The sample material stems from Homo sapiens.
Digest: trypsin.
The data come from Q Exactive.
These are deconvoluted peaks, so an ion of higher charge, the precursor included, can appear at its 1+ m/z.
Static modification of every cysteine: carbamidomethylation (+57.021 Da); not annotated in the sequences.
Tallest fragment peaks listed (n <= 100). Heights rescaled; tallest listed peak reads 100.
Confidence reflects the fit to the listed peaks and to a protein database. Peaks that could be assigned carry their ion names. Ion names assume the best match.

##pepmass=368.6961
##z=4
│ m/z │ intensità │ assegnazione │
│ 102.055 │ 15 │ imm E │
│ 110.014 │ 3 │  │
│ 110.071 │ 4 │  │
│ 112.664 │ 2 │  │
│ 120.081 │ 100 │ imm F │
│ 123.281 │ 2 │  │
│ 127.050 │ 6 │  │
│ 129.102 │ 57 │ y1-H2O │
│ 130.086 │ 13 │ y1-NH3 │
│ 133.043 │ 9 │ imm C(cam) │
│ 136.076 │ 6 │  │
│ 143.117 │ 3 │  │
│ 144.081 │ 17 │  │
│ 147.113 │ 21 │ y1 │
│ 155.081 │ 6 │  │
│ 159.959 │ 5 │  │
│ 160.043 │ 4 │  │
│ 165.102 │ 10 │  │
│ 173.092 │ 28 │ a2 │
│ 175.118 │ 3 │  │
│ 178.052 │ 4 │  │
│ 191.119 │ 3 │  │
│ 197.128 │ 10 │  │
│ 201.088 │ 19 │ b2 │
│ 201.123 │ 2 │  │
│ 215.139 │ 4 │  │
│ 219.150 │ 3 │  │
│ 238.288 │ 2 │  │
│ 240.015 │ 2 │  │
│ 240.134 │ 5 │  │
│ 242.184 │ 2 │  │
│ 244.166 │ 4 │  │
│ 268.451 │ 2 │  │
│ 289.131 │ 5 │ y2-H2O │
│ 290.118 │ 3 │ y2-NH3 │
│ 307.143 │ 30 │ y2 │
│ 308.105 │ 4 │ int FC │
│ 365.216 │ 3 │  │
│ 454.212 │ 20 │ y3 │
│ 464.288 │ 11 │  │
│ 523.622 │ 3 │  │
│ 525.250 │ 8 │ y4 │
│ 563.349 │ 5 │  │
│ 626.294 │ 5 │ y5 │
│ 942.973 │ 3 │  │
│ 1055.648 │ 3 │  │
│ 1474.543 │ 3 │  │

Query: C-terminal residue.
That is lysine (K).

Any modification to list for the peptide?
The answer is no.

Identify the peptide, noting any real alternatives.
1. AELKEKFTAFCK (prob. 99%)

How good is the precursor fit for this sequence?
Calc. m/z 368.6958, error +0.8 ppm.

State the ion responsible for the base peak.
The peak at m/z 120.081 is the ion imm F, which here means the immonium ion of phenylalanine.

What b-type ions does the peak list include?
b2.